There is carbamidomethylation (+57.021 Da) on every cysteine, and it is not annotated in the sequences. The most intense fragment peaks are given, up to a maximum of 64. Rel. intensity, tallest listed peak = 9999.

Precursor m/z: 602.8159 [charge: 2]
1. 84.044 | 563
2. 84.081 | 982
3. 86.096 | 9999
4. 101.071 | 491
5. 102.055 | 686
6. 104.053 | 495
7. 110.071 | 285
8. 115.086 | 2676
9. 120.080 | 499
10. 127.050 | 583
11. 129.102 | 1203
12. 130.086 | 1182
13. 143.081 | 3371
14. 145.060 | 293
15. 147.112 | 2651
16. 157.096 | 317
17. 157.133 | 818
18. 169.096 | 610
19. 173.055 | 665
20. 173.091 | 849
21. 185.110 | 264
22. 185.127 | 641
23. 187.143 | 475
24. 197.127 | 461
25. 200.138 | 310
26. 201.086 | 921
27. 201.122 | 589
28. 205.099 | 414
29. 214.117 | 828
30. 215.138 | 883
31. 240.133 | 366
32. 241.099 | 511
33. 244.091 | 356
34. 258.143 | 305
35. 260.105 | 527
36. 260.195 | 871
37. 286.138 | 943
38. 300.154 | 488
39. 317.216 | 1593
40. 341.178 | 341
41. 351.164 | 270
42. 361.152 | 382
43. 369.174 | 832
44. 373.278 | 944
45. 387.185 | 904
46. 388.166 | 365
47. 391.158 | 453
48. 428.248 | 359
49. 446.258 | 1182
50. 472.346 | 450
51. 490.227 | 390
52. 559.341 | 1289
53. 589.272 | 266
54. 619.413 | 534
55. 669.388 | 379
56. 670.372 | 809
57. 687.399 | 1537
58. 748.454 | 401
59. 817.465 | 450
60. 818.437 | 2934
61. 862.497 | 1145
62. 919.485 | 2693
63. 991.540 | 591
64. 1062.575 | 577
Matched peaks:
147.112  y1
260.195  y2
317.216  y3
446.258  y4
559.341  y5
687.399  y6
818.437  y7
919.485  y8
173.055  b2
286.138  b3
387.185  b4
129.102  y1-H2O
130.086  y1-NH3
428.248  y4-H2O
669.388  y6-H2O
670.372  y6-NH3
369.174  b4-H2O
145.060  a2
258.143  a3
187.143  internal-LT-CO
197.127  internal-LT-H2O
215.138  internal-LT
260.105  internal-MQ
300.154  internal-IEG
361.152  internal-TMQ
84.044  immonium E-H2O
84.081  immonium K-NH3
86.096  immonium L/I
101.071  immonium Q
102.055  immonium E
104.053  immonium M
Candidate: GDLTMQIEGLK (prob. 99%)
Chemical formula: C51H89N13O18S
Calculated mass: 1203.6169 Da
Mass error: +0.3 ppm
Share of listed intensity explained: 64%
Bonds covered: 9 of 10
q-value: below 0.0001
Taxon: Sparus aurata
Measured neutral mass: 1203.617 Da
Residues the ladder does not order: G1-D2
Probably co-isolated: AAAENEFVLLK [z=2] - b2 143.081, b3 214.117, y3 373.278, y4 472.346, y5 619.413, y6 748.454, y7 862.497, y8 991.540, y9 1062.575

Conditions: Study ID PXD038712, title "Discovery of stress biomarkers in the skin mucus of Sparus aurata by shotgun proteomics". Sample from Sparus aurata. Cleaved with trypsin. Spectra were acquired on Q Exactive.